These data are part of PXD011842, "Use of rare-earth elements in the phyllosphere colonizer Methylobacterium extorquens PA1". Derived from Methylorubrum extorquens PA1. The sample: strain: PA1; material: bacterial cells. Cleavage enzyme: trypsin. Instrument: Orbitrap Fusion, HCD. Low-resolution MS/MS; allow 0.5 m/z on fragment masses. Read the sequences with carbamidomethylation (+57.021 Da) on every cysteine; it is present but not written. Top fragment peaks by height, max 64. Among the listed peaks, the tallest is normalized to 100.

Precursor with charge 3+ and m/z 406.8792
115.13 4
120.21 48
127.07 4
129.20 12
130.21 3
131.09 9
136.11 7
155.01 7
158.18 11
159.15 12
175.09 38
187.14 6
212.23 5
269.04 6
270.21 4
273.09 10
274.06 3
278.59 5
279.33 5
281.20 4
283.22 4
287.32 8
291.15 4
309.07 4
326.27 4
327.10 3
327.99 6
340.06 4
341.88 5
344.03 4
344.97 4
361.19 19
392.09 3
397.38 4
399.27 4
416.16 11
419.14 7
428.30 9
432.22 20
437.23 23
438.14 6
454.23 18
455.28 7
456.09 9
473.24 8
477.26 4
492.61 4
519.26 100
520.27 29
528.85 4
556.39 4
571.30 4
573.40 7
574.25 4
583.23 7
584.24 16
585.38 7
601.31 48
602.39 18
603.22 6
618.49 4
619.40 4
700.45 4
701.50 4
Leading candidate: KGPGNFVSAADR
Assignment confidence: 0.99
Modifications: none
Molecular formula: C52H83N17O17
Share of listed intensity explained: 62%
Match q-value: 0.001
Peaks accounted for: 120.21 = immonium F | 158.18 = a2 or y1-NH3 | 175.09 = y1 | 273.09 = y2-NH3 | 283.22 = b3 | 361.19 = y3 | 432.22 = y4 | 437.23 = b5-NH3 | 438.14 = b5-NH3 13C | 454.23 = b5 | 455.28 = b5 13C | 519.26 = y5 | 520.27 = y5 13C | 584.24 = b6-NH3 | 585.38 = b6-NH3 13C | 601.31 = b6 | 602.39 = b6 13C | 700.45 = b7